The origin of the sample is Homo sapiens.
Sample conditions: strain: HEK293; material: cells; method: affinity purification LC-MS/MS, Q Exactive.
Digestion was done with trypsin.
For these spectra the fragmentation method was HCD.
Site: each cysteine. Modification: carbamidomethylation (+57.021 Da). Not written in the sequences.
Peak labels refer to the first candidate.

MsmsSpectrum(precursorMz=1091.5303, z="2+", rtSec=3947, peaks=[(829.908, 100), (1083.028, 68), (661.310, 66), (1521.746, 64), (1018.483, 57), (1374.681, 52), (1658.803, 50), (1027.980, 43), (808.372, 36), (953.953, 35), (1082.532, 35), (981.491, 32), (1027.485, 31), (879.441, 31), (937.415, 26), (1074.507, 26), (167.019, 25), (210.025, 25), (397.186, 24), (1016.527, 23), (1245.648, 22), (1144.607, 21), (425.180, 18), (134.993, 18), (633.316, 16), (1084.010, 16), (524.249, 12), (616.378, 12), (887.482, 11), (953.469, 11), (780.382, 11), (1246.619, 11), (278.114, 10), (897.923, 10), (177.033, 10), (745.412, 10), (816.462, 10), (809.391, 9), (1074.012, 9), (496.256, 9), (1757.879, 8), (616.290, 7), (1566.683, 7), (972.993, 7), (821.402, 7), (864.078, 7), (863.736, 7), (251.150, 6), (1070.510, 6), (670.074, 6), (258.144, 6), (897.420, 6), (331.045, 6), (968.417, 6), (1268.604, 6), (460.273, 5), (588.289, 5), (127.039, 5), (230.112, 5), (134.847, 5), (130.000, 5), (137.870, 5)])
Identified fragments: 460.273 y4, 616.378 y5 +R, 745.412 y6 +E, 816.462 y7 +A, 887.482 y8 +A, 1016.527 y9 +E, 1144.607 y10 +Q, 1245.648 y11 +T, 1374.681 y12 +E, 1521.746 y13 +F, 1658.803 y14 +H, 829.908 y14^2+, 1757.879 y15 +V, 879.441 y15^2+, 981.491 y17^2+ +GF, 278.114 b3 +GYG, 425.180 b4 +F, 524.249 b5 +V, 661.310 b6 +H, 808.372 b7 +F, 937.415 b8 +E, 1566.683 b14, 897.420 b16^2+ +RA, 953.953 b17^2+ +I, 1018.483 b18^2+ +E, 258.144 y2-H2O, 821.402 y14-NH3^2+, 972.993 y17-NH3^2+, 397.186 a4, 496.256 a5, 633.316 a6, 780.382 a7, 1082.532 precursor-H2O^2+, 1083.028 precursor-NH3^2+, 230.112 int(TQ), 897.923 b16^2+ 13C
Likeliest peptide: GYGFVHFETQEAAERAIEK (99%)
Modifications: none
Calculated mass: 2181.0491 Da
Mass error: -1.4 ppm
Bonds covered: 17 of 18
From protein: Polyadenylate-binding protein 1 (PABPC1, P11940)
Taxon: Homo sapiens
Precursor neutral mass: 2181.046 Da